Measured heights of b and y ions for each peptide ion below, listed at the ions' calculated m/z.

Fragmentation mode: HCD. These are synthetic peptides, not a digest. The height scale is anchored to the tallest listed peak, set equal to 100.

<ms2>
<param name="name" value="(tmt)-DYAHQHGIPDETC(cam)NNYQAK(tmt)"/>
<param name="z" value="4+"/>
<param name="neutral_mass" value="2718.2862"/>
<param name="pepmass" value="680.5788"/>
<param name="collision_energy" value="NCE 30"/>
<mass_to_charge>224.16 288.19 345.20 358.68 369.72 376.28 422.71 447.31 455.22 491.24 498.24 508.26 519.75 531.92 563.78 575.37 576.29 579.30 623.28 624.82 661.29 682.33 715.65 738.43 746.85 797.38 844.42 852.48 877.39 934.42 966.52 981.47 991.44 1038.50 1072.97 1151.58</mass_to_charge>
<ab>1 3 4 2 3 47 5 100 2 11 5 1 34 5 1 75 76 5 5 2 13 21 13 17 24 14 7 3 8 10 2 3 17 2 3 9</ab>
<assignment>"y2++" "y3++" "b1" "b4++" "y4++" "y1" "b5++" "y2" "b10+++" "b6++" "b11+++" "b2" "b7++" "b12+++" "y7++" "y3" "b8++" "b3" "b14+++" "b9++" "b15+++" "b10++" "b16+++" "y4" "b11++" "b12++" "b5" "y5" "b13++" "b14++" "y6" "b6" "b15++" "b7" "b16++" "b8"</assignment>
</ms2>

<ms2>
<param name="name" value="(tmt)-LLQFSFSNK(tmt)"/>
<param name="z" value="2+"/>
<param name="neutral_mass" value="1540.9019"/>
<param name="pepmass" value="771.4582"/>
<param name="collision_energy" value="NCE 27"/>
<mass_to_charge>343.25 376.28 456.34 490.32 577.35 584.40 724.42 731.47 811.45 818.50 958.52 965.57 1086.58 1166.64 1199.66</mass_to_charge>
<ab>100 26 74 18 25 52 17 25 32 12 18 4 13 3 11</ab>
<assignment>"b1" "y1" "b2" "y2" "y3" "b3" "y4" "b4" "y5" "b5" "y6" "b6" "y7" "b8" "y8"</assignment>
</ms2>

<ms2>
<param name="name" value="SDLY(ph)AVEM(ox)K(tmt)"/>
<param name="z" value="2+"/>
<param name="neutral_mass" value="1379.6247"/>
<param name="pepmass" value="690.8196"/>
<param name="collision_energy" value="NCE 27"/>
<mass_to_charge>203.07 316.15 376.21 376.28 411.73 523.31 533.25 559.18 589.79 630.22 652.35 729.29 751.42 822.46 858.33 1005.36 1065.49</mass_to_charge>
<ab>5 20 2 34 2 35 9 38 21 36 100 20 40 48 9 3 14</ab>
<assignment>"b2" "b3" "y4++" "y1" "y5++" "y2" "y6++" "b4" "y7++" "b5" "y3" "b6" "y4" "y5" "b7" "b8" "y6"</assignment>
</ms2>